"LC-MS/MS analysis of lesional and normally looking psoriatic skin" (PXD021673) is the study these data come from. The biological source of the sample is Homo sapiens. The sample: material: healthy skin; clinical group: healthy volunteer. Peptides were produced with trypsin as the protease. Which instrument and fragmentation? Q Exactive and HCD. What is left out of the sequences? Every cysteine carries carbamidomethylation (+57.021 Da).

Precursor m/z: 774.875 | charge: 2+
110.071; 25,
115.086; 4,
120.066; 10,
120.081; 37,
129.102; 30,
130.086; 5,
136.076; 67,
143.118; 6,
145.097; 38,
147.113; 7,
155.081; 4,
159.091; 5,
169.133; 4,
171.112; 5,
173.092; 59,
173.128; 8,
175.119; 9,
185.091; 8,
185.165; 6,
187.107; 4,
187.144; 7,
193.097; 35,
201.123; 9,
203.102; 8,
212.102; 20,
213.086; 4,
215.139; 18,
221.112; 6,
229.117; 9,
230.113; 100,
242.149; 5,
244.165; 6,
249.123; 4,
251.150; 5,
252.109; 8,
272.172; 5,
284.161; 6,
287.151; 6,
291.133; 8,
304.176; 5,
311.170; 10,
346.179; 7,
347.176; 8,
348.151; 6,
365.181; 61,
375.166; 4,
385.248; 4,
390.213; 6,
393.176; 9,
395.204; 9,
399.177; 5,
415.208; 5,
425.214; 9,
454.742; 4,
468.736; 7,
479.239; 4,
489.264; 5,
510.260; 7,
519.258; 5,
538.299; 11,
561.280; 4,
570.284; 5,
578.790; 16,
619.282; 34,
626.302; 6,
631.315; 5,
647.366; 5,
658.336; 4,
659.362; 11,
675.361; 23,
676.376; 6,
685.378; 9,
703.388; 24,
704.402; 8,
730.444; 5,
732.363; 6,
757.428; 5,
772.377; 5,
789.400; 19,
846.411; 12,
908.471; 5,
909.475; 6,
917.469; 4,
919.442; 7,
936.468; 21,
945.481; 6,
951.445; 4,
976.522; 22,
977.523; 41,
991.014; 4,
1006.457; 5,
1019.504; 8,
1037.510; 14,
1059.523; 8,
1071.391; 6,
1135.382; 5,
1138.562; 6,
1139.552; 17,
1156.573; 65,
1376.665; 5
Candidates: {"TAGYPNVNIHNFTT": "99%"}
PTMs: none | Molecular formula: C69H101N19O22 | Matched intensity: 56% | Bonds covered: 10 of 13 | Protein's organism: Homo sapiens | Order not fixed by the main ion series: T1-A2, H10-F12
Peaks accounted for:
- H immonium, 110.071
- y1, 120.066
- F immonium, 120.081
- Y immonium, 136.076
- a2, 145.097
- b2-H2O, 155.081
- b2, 173.092
- y2-H2O, 203.102
- b3-H2O, 212.102
- y2, 221.112
- b3, 230.113
- int FT, 249.123
- int IH, 251.150
- int HN, 252.109
- int PNV, 311.170
- a4, 365.181
- b4-H2O, 375.166
- b4, 393.176
- int HNF, 399.177
- int PNVN, 425.214
- int NIHN, 479.239
- int PNVNI, 538.299
- y10-NH3^2, 570.284
- y10^2, 578.790
- y5, 619.282
- int PNVNIH, 675.361
- y6, 732.363
- y7, 846.411
- y8, 945.481
- y9, 1059.523
- y10-H2O, 1138.562
- y10-NH3, 1139.552
- y10, 1156.573
- y12, 1376.665